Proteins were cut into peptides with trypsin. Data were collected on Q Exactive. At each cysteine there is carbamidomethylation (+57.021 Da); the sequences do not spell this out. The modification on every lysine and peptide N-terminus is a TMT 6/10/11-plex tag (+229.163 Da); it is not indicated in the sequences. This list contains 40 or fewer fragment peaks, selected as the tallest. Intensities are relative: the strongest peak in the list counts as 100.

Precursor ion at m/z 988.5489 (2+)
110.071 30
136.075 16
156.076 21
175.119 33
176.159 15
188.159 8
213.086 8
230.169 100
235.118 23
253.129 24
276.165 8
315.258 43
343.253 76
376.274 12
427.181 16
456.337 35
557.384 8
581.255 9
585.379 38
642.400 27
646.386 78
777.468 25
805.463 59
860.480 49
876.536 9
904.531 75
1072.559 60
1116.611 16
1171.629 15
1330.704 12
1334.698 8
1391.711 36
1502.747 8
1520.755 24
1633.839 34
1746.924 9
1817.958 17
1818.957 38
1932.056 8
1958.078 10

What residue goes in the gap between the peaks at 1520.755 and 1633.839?
Taking the difference yields 113.084, in agreement with leucine or isoleucine (L/I), residue mass 113.084.

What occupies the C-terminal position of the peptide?
Arginine, symbol R.

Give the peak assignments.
{"Imm-Y": 136.08, "y1": 175.12, "internal PD": 213.09, "tag ion": 230.17, "y2": 276.17, "a1": 315.26, "b1": 343.25, "internal PDVD": 427.18, "b2": 456.34, "a3": 557.38, "b3": 585.38, "b4": 642.40, "y6": 646.39, "a5": 777.47, "b5": 805.46, "y8": 860.48, "a6": 876.54, "b6": 904.53, "y10": 1072.56, "b8": 1116.61, "y11": 1171.63, "b10": 1330.70, "y12": 1334.70, "y13": 1391.71, "y14-H2O": 1502.75, "y14": 1520.76, "y15": 1633.84}

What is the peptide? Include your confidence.
ILEGYVPDVDATVVTR - very high

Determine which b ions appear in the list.
b1, b2, b3, b4, b5, b6, b8 and b10.

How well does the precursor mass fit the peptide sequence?
That is an error of +0.2 ppm, since the calculated m/z is 988.5487.

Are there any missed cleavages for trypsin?
Missed sites: 0.